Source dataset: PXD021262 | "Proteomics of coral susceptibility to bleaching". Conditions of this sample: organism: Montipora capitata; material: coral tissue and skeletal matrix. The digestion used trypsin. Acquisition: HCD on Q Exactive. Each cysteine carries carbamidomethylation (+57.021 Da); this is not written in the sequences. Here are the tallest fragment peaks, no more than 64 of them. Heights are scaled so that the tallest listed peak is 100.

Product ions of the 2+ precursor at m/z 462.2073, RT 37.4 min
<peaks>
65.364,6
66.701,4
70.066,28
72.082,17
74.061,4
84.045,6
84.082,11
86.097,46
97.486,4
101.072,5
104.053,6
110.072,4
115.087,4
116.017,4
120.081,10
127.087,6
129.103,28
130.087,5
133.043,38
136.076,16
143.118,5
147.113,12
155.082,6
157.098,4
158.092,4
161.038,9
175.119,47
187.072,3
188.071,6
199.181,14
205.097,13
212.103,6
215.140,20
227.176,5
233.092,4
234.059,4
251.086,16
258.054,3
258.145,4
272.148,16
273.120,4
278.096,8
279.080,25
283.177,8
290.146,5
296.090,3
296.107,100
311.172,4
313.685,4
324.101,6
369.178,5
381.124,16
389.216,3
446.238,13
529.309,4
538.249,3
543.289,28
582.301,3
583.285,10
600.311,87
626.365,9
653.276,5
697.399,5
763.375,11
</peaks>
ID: CYGPGVDR (prob. 0.99)
Modified residues: only the fixed ones; Mass error: +3.6 ppm; Explained intensity: 62%; Cleavages seen: 7 of 7; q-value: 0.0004; Measured neutral mass: 922.400 Da
Fragment matches:
<peaks>
65.364,6 n/a
66.701,4 n/a
70.066,28 immonium P
72.082,17 immonium V
74.061,4 n/a
84.045,6 n/a
84.082,11 n/a
86.097,46 n/a
97.486,4 n/a
101.072,5 n/a
104.053,6 n/a
110.072,4 n/a
115.087,4 n/a
116.017,4 n/a
120.081,10 n/a
127.087,6 internal GP-CO
129.103,28 internal GV-CO
130.087,5 n/a
133.043,38 a1
136.076,16 immonium Y
143.118,5 n/a
147.113,12 n/a
155.082,6 internal GP
157.098,4 internal GV
158.092,4 y1-NH3
161.038,9 n/a
175.119,47 y1
187.072,3 n/a
188.071,6 n/a
199.181,14 n/a
205.097,13 n/a
212.103,6 internal GPG
215.140,20 n/a
227.176,5 n/a
233.092,4 n/a
234.059,4 n/a
251.086,16 n/a
258.054,3 n/a
258.145,4 n/a
272.148,16 y5^2
273.120,4 y2-NH3
278.096,8 n/a
279.080,25 n/a
283.177,8 n/a
290.146,5 y2
296.090,3 n/a
296.107,100 a2
311.172,4 internal GPGV
313.685,4 n/a
324.101,6 b2
369.178,5 internal PGVD
381.124,16 b3
389.216,3 y3
446.238,13 y4
529.309,4 n/a
538.249,3 n/a
543.289,28 y5
582.301,3 y6-H2O
583.285,10 y6-NH3
600.311,87 y6
626.365,9 n/a
653.276,5 n/a
697.399,5 n/a
763.375,11 y7
</peaks>